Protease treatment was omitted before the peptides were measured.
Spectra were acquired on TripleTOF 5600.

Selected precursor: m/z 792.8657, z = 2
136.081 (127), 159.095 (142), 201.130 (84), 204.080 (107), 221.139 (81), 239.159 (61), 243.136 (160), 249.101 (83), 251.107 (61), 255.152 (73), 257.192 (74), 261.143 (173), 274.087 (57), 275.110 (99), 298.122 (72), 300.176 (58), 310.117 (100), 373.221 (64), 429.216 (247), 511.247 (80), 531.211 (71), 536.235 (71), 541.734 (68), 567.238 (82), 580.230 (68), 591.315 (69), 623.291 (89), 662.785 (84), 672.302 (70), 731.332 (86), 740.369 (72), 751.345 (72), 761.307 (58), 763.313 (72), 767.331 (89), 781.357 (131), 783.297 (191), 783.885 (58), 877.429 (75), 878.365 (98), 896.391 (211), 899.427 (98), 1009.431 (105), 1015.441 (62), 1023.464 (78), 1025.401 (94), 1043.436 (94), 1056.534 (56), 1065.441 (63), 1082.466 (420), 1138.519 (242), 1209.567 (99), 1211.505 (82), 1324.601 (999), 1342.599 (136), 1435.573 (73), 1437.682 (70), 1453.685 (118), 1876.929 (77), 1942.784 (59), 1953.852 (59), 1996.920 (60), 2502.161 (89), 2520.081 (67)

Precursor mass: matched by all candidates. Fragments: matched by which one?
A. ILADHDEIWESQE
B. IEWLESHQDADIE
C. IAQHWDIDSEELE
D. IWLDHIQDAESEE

Answer: B (IEWLESHQDADIE).

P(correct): 99%
Fragment assignments: 261.143 y2; 1043.436 y9; 1342.599 y11; 243.136 b2; 429.216 b3; 1138.519 b9; 1209.567 b10; 1324.601 b11; 662.785 b11++; 1437.682 b12; 896.391 y8-H2O; 1025.401 y9-H2O; 740.369 b6-H2O; 877.429 b7-H2O; 159.095 imm W